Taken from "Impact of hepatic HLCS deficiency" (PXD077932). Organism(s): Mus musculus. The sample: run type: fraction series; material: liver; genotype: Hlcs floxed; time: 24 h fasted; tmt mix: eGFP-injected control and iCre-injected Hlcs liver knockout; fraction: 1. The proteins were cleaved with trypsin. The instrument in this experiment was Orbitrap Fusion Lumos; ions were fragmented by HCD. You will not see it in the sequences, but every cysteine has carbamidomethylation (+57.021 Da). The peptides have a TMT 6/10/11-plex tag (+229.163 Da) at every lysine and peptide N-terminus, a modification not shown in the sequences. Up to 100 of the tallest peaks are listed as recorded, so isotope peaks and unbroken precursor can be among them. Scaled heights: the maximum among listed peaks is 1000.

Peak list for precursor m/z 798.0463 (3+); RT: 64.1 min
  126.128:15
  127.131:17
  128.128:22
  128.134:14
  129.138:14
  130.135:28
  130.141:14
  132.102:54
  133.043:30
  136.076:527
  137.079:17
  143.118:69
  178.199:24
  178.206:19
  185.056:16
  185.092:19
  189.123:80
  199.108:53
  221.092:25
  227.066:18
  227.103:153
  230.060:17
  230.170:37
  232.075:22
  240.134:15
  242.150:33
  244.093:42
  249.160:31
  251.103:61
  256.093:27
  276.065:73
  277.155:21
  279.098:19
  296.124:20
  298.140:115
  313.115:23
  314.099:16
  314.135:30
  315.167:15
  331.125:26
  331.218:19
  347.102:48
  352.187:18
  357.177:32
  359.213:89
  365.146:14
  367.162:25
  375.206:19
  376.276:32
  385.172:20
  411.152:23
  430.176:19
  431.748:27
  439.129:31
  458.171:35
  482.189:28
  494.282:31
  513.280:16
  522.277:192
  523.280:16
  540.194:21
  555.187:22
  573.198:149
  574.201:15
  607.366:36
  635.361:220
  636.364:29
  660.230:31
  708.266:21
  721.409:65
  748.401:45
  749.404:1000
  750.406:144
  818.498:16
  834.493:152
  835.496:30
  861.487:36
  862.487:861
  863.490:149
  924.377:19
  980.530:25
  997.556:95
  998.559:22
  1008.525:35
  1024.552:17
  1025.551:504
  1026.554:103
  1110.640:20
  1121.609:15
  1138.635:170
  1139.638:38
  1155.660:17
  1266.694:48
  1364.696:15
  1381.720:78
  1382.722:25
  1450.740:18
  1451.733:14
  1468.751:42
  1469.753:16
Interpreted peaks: 126.13 reporter, 127.13 reporter, 128.13 reporter, 128.13 reporter, 129.14 reporter, 130.14 reporter, 130.14 reporter, 132.10 y1, 133.04 C(cam) immonium, 136.08 Y immonium, 137.08 Y immonium 13C, 185.09 internal SP, 189.12 y2, 199.11 internal PE-CO, 221.09 internal YG, 227.10 internal PE, 230.17 whole tag, 232.08 internal AC, 242.15 internal LQ, 244.09 internal QD, 249.16 internal YL-CO, 251.10 internal DY-CO, 276.07 internal CD, 277.16 internal YL, 279.10 internal DY, 296.12 internal SPE-H2O, 298.14 internal PEA, 313.12 internal QDS-H2O, 314.14 internal SPE, 331.13 internal QDS, 331.22 a1, 347.10 internal ACD, 352.19 y3, 357.18 internal LQD, 359.21 b1, 385.17 internal SPEA, 439.13 internal CDY, 458.17 internal PEAC, 494.28 a2, 522.28 b2, 523.28 b2 13C, 573.20 internal PEACD, 574.20 internal PEACD 13C, 607.37 a3, 635.36 b3, 636.36 b3 13C, 721.41 a4, 749.40 b4, 750.41 b4 13C, 834.49 a5, 835.50 a5 13C, 862.49 b5, 863.49 b5 13C, 924.38 y8, 997.56 a6, 998.56 a6 13C, 1008.53 b6-NH3, 1025.55 b6, 1026.55 b6 13C, 1110.64 a7, 1121.61 b7-NH3, 1138.64 b7, 1139.64 b7 13C, 1266.69 b8, 1364.70 b9-NH3, 1381.72 b9, 1382.72 b9 13C, 1450.74 b10-H2O, 1451.73 b10-H2O 13C, 1468.75 b10, 1469.75 b10 13C
Shortlist:
* EYLNLYLQDSPEACDYGL | 0.99
Theoretical neutral mass: 2391.1143 Da | Share of listed intensity explained: 90% | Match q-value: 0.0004 | Measured neutral mass: 2391.117 Da